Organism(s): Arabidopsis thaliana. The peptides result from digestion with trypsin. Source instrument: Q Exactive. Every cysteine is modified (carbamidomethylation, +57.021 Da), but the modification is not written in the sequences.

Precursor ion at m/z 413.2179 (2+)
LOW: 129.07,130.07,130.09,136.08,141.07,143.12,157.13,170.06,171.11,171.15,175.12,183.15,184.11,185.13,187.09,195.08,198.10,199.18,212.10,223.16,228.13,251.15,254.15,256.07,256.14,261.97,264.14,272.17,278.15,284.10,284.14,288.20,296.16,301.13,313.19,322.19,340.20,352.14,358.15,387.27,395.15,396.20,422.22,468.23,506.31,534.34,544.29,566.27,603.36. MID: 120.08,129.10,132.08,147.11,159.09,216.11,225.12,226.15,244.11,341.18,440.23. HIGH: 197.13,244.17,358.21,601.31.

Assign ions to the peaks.
y1 = 147.11, y2 = 244.17, y3 = 358.21, y4 = 544.29, y5 = 601.31, b2 = 225.12, b4 = 468.23, y1-H2O = 129.10, y1-NH3 = 130.09, y2-H2O = 226.15, y3-H2O = 340.20, y3-NH3 = 341.18, b3-H2O = 264.14, a2 = 197.13, a3 = 254.15, a4 = 440.23, internal LG-CO = 143.12, internal LG = 171.11, internal NP-CO = 184.11, internal NP = 212.10, internal GW-CO = 216.11, internal GW = 244.11, internal WN = 301.13, internal GWN = 358.15, immonium W = 159.09

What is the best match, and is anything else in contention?
1) (pyro)-QLGWNPK - 99%

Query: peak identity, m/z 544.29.
The peak at m/z 544.29 comes from y4, that is, the last 4 residues (WNPK), charge 1+.